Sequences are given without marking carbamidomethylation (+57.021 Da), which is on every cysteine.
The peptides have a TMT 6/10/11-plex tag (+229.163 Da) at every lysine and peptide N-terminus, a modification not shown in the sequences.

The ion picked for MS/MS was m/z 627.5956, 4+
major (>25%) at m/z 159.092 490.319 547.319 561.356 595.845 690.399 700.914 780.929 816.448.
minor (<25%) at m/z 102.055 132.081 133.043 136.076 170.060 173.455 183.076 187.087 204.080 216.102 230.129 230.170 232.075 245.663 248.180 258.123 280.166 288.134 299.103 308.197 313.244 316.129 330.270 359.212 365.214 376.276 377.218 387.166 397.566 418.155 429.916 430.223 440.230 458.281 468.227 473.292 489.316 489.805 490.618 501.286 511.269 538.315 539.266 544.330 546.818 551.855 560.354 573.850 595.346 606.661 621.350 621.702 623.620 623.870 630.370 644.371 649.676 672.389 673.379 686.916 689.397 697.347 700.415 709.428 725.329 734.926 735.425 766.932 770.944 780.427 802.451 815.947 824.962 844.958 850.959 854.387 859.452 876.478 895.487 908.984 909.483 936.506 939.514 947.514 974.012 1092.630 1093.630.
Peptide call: EVYKDPPLCAWEANK
Match confidence: 99%
Mods: only the fixed ones
Calculated mass: 2506.3499 Da
Error: +1.4 ppm
Share of listed intensity explained: 80%
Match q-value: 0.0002
Source protein: Sperm microtubule inner protein 6 (SPMIP6, Q8NCR6)
Residues: 27-41
Species: Homo sapiens
Measured neutral mass: 2506.353 Da
Order not shown by the fragments: none
Peak labels: E immonium = 102.055; C(cam) immonium = 133.043; Y immonium = 136.076; W immonium = 159.092; int(CA-28) = 204.080; int(AW-28) = 230.129; tag ion = 230.170; int(CA) = 232.075; y2^2+ = 245.663; int(AW) = 258.123; int(WE-28) = 288.134; int(PPL) = 308.197; int(WE) = 316.129; b1 = 359.212; y1 = 376.276; int(AWE) = 387.166; int(CAW) = 418.155; b2 = 458.281; int(PPLC) = 468.227; y2-17 = 473.292; b4^2+ = 489.805; y2 = 490.319; b5-18^2+ = 538.315; int(PPLCA) = 539.266; y3-17 = 544.330; b5^2+ = 547.319; y3 = 561.356; b6^2+ = 595.845; b3 = 621.350; b7^2+ = 644.371; y4-18 = 672.389; y4 = 690.399; b8^2+ = 700.914; int(VYKD) = 735.425; b9^2+ = 780.929; b10^2+ = 816.448; y5-17 = 859.452; y5 = 876.478; b11^2+ = 909.483; y6 = 947.514; b12^2+ = 974.012; b5 = 1093.630

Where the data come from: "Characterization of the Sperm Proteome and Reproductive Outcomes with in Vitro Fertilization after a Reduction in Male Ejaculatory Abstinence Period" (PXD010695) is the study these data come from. The sample was taken from Homo sapiens. Recorded for this sample: material: sperm from semen; clinical group: normal. Protease: trypsin. Instrument: Orbitrap Fusion, HCD.